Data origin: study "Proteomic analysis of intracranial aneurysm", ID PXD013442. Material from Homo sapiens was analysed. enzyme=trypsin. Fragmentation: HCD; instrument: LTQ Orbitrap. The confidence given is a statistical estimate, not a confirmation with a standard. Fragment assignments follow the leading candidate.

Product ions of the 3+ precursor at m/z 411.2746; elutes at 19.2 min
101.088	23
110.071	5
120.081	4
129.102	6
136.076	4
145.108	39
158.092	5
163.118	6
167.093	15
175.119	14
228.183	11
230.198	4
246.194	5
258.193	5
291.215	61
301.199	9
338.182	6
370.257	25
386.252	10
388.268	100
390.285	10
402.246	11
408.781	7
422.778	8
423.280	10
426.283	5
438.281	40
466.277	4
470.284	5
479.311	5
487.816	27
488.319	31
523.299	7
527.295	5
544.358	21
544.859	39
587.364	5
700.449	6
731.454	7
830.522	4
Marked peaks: 291.22 -> y1+ +K(+144.10), 388.27 -> y2+ +P, 438.28 -> y5++ +SQK(+144.10), 487.82 -> y6++ +V, 258.19 -> b1+ +(+144.10)-L, 422.78 -> b5++, 370.26 -> y2-H2O+, 386.25 -> y4-NH3++, 426.28 -> b3-H2O+, 230.20 -> a1+, 587.36 -> internal-VSQK(+144.10), 145.11 -> intact tag, 488.32 -> y6++ iso1
Proposed peptide: (+144.10)-LVSQK(+144.10)PK(+144.10)
Conf.: good
Formula: C48[13C]9H102N13[15N]3O13; Theoretical neutral mass: 1230.8025 Da; Mass error: -0.5 ppm; Cleavages seen: 4 of 6; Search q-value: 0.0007; Source protein: Glucosidase 2 subunit beta (PRKCSH, P14314)